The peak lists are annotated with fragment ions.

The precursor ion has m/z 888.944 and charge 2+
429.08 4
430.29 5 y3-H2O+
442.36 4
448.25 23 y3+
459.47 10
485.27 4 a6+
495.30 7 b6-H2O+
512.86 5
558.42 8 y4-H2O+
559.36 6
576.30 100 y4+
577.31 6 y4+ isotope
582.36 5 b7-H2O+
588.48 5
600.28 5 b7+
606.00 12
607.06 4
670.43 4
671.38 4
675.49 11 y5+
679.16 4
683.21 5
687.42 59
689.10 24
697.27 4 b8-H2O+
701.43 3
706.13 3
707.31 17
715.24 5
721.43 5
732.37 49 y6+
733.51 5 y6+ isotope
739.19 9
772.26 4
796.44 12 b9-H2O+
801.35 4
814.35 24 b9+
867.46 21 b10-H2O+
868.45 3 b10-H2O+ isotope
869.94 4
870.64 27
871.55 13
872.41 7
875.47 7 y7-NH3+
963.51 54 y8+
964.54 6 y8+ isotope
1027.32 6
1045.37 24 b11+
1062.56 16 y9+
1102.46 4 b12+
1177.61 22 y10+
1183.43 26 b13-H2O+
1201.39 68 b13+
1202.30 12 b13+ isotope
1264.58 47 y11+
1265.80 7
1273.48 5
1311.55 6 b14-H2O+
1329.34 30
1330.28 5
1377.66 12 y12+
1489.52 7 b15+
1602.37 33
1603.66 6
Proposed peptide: GSALAISDVAC(cam)GVQC(cam)LR [high, 99%]
Chemical formula: C72H125N23O25S2; Calculated mass: 1775.8658 Da; Share of listed intensity explained: 64%; Bonds covered: 10 of 16; Protein match: Cyclodeaminase/cyclohydrolase family protein (fchA, A0A1F2PCK9); Taxon: Acetobacterium wieringae; Neutral mass: 1775.873 Da

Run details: Species listed for the study: Acetobacterium wieringae and Anaerotignum neopropionicum DSM 3847. Conditions of this sample: strain: Acetobacterium wieringae strain JM + Anaerotignum neopropionicum DSM 3847; material: cell pellet; treatment: carbon monoxide with 20 mM acetate; medium: basal medium with 1 mM formate, 0.1 g/L yeast extract, 20 mM acetate, CO/N2/CO2 (50:30:20) headspace; time: day 15; extract: SDS lysate, in-gel trypsin digest; fraction: gel slice 3. The protease here was trypsin. Fragmentation: CID; instrument: LTQ Orbitrap. Low-resolution MS/MS; allow 0.5 m/z on fragment masses.